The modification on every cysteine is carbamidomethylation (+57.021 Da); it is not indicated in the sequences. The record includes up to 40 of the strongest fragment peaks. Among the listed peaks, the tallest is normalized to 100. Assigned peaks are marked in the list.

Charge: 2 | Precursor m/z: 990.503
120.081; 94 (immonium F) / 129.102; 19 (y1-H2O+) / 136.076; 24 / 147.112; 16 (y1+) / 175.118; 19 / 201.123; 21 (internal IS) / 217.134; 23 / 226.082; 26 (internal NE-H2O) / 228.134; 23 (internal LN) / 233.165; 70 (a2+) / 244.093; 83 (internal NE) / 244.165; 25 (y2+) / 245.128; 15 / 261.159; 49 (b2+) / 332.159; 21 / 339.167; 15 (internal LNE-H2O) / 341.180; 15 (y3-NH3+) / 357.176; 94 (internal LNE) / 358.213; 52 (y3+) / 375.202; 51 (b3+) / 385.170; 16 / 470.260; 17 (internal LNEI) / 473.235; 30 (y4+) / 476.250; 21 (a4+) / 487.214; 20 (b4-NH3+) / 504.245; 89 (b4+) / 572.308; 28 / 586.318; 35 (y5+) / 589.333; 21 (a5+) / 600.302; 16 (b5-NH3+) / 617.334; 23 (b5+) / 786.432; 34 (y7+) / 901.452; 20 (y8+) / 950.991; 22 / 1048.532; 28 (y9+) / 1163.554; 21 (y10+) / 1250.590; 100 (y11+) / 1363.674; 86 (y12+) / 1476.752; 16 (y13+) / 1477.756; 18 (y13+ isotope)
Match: FLNEIISDFDSLLDNPK
Reliability: 0.99
Molecular formula: C90H138N20O30
Calculated monoisotopic mass: 1978.9888 Da
Intensity explained: 88%
Cleavages seen: 14 of 16
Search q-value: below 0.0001
Species: Mus musculus
Observed mass: 1978.991 Da
Residues whose order the peaks leave open: F1-L2, S11-L12

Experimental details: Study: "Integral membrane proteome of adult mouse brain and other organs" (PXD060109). Organism(s): Mus musculus. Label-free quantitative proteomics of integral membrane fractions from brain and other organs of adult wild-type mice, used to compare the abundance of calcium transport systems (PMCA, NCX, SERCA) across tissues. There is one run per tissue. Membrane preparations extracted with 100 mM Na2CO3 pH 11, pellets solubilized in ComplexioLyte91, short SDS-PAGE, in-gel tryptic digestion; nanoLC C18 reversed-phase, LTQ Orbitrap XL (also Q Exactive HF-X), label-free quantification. Enzyme: trypsin.